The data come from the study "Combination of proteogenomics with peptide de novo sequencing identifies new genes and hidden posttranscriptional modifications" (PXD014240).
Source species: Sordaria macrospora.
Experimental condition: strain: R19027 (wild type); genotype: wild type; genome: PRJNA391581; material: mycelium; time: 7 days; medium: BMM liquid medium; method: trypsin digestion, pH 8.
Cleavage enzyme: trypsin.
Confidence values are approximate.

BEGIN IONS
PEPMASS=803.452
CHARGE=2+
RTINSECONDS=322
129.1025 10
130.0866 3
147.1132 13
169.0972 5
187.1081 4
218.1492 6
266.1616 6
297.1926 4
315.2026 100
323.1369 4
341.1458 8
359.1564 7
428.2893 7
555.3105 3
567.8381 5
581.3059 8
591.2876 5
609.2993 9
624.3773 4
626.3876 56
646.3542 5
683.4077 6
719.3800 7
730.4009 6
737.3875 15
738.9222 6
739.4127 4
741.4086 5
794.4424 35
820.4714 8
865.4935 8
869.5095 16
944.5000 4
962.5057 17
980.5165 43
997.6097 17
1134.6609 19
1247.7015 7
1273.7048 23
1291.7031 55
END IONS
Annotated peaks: y1 147.11 | y2 218.15 | y3 315.20 | y4 428.29 | y6 626.39 | y7 741.41 | y8 869.51 | y9 997.61 | y10 1134.66 | y10++ 567.84 | y11++ 624.38 | y13++ 738.92 | b3 359.16 | b5 609.30 | b6 737.39 | b7 865.49 | b8 980.52 | b11 1291.70 | b11++ 646.35 | b13++ 730.40 | y1-H2O 129.10 | y1-NH3 130.09 | y3-H2O 297.19 | b3-H2O 341.15 | b5-H2O 591.29 | b6-H2O 719.38 | b8-H2O 962.51 | b10-NH3++ 581.31 | b11-H2O 1273.70 | precursor-H2O++ 794.44 | PA internal 169.10 | HK internal 266.16
Interpretation: ETQLHKKDPTLPAK (secure, 99%)
Mods: none
Theoretical neutral mass: 1604.8886 Da
Share of listed intensity explained: 93%
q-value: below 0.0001
Protein: Uncharacterized protein (SMACR_05766, A0A8S8ZQQ4)
Species: Sordaria macrospora
Order not fixed by the main ion series: T2-Q3, P9-T10